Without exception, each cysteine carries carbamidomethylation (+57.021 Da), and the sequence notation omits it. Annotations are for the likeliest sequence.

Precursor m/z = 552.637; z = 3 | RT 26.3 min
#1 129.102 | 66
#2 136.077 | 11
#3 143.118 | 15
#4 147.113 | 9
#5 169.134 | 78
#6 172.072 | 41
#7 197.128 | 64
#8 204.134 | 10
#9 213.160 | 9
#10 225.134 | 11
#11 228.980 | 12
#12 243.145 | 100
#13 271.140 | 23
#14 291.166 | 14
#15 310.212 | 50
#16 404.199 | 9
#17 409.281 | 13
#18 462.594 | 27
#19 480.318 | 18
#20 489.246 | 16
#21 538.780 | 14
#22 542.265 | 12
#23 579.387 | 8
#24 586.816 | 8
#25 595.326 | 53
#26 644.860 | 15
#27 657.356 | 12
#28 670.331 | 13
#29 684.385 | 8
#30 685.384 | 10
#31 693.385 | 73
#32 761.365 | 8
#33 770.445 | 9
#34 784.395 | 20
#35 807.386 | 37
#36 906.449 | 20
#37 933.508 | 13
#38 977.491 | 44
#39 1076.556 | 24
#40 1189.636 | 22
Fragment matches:
mz,ion
147.113,y1 +K
204.134,y2 +G
291.166,y3 +S
542.265,y5 +NH
670.331,y6 +Q
807.386,y7 +H
404.199,y7^2
906.449,y8 +V
977.491,y9 +A
489.246,y9^2
1076.556,y10 +V
538.780,y10^2
1189.636,y11 +L
595.326,y11^2
644.860,y12^2 +V
693.385,y13^2 +P
172.072,b3 +GGG
271.140,b4 +V
129.102,y1-18
586.816,y11-17^2
684.385,y13-18^2
243.145,a4
169.134,VP-28 internal
197.128,VP internal
213.160,VL internal
310.212,PVL internal
409.281,VPVL internal
480.318,PVLVA internal
579.387,PVLVAV internal
ID: GGGVPVLVAVHQNHSGK
Certainty: 0.99
Runners-up: none
Molecular formula: C72H118N24O21
Theoretical neutral mass: 1654.8903 Da
Matched intensity: 85%
Cleavages seen: 13 of 16
Neutral mass: 1654.889 Da

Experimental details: Sample conditions: organism: Metallosphaera javensis; material: whole cells; treatment: none (host monoculture). Peptides were generated by digestion with trypsin. Fragment spectra were generated by HCD and measured on Orbitrap Exploris 480.